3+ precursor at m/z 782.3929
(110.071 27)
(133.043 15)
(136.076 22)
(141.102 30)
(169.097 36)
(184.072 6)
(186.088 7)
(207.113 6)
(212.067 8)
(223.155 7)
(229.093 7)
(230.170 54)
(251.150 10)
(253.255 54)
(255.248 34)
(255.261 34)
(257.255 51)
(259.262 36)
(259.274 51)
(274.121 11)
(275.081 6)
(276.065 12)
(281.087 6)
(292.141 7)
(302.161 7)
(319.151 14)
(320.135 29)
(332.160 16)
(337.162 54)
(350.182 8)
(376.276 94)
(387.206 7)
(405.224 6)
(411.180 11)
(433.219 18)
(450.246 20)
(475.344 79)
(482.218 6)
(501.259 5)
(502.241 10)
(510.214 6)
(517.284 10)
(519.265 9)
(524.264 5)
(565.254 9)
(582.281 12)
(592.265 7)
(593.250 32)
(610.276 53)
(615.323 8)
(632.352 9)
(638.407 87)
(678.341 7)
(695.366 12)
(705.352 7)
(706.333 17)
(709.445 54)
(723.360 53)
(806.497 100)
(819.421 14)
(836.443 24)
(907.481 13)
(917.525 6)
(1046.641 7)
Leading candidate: QAHLC(+57.02)ILANNC(+57.02)DEPAYVK(+229.16) - 0.99
Theoretical neutral mass: 2344.1507 Da
Error: +2.6 ppm
Intensity explained: 73%
Bonds covered: 11 of 17
Measured neutral mass: 2344.157 Da
Residues the ladder does not order: Q1-H3, N9-E13
Fragment annotation:
(110.071 27) <imm. H>
(133.043 15) <imm. C(cam)>
(136.076 22) <imm. Y>
(141.102 30) <int(PA-CO)>
(169.097 36) <int(PA)>
(184.072 6) <n/a>
(186.088 7) <int(AN)>
(207.113 6) <n/a>
(212.067 8) <n/a>
(223.155 7) <int(HL-CO)>
(229.093 7) <int(NN)>
(230.170 54) <cleaved tag>
(251.150 10) <int(HL)>
(253.255 54) <n/a>
(255.248 34) <n/a>
(255.261 34) <n/a>
(257.255 51) <n/a>
(259.262 36) <n/a>
(259.274 51) <n/a>
(274.121 11) <int(LC(+57.02))>
(275.081 6) <int(NC(+57.02))>
(276.065 12) <int(C(+57.02)D)>
(281.087 6) <n/a>
(292.141 7) <n/a>
(302.161 7) <n/a>
(319.151 14) <b3-H2O>
(320.135 29) <b3-NH3>
(332.160 16) <int(PAY)>
(337.162 54) <b3>
(350.182 8) <n/a>
(376.276 94) <y1>
(387.206 7) <int(LC(+57.02)I)>
(405.224 6) <n/a>
(411.180 11) <int(HLC(+57.02))>
(433.219 18) <b4-NH3>
(450.246 20) <b4>
(475.344 79) <y2>
(482.218 6) <int(AHLC(+57.02))>
(501.259 5) <n/a>
(502.241 10) <n/a>
(510.214 6) <n/a>
(517.284 10) <n/a>
(519.265 9) <n/a>
(524.264 5) <int(HLC(+57.02)I)>
(565.254 9) <n/a>
(582.281 12) <a5>
(592.265 7) <b5-H2O>
(593.250 32) <b5-NH3>
(610.276 53) <b5>
(615.323 8) <n/a>
(632.352 9) <n/a>
(638.407 87) <y3>
(678.341 7) <n/a>
(695.366 12) <a6>
(705.352 7) <b6-H2O>
(706.333 17) <b6-NH3>
(709.445 54) <y4>
(723.360 53) <b6>
(806.497 100) <y5>
(819.421 14) <b7-NH3>
(836.443 24) <b7>
(907.481 13) <b8>
(917.525 6) <y6-H2O>
(1046.641 7) <n/a>

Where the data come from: The sample material stems from Mytilus galloprovincialis. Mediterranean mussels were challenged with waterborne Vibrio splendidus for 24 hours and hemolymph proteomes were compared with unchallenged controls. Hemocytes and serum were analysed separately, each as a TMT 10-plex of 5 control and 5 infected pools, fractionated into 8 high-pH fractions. Conditions of this sample: run type: fraction series; material: hemocytes; tmt mix: 5 control and 5 Vibrio splendidus infected pools; fraction: high pH fraction 4. Digestion enzyme: trypsin. The instrument was LTQ Orbitrap Elite.